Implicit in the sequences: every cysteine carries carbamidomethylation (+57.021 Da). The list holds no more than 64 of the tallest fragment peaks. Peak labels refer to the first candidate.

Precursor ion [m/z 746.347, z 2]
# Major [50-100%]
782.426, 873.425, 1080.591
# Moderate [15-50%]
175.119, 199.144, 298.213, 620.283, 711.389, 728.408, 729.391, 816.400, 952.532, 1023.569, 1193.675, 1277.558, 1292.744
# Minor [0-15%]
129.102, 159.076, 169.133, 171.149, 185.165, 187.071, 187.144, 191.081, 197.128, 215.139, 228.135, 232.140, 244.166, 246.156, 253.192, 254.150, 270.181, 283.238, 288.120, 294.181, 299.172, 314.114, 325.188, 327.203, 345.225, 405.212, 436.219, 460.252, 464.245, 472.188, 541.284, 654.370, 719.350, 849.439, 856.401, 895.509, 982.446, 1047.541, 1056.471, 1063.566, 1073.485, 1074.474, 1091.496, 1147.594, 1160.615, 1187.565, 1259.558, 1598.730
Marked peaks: [(175.119, "y1 +R"), (246.156, "y2 +A"), (345.225, "y3 +V"), (460.252, "y4 +D"), (620.283, "y5 +C"), (719.350, "y6 +V"), (816.400, "y7 +P"), (873.425, "y8 +G"), (1091.496, "y9 +W(+31.99)"), (1277.558, "y11 +GE"), (215.139, "b2 +LT"), (856.401, "y8-NH3"), (1073.485, "y9-H2O"), (1074.474, "y9-NH3"), (1259.558, "y11-H2O"), (197.128, "b2-H2O"), (254.150, "b3-H2O"), (187.144, "a2"), (244.166, "a3"), (288.120, "internal TGE"), (472.188, "internal PVCD")]
Proposed peptides:
1. LTGEW(+31.99)GPVCDVAR	probable, 90%
Modified residues: dioxidation on W5
Calculated mass: 1490.6824 Da
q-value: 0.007
From protein: aconitate hydratase (g.37025, A0A1B6G2I2)
Residues: 409-421

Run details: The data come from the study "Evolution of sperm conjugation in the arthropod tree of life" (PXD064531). Conditions of this sample: organism: Cuerna striata; material: spermatostyles (pooled from several males); extract: SDS-PAGE gel slice, in-gel tryptic digest; fraction: gel slice 3. The peptides result from digestion with trypsin. Measured on Orbitrap Fusion Lumos.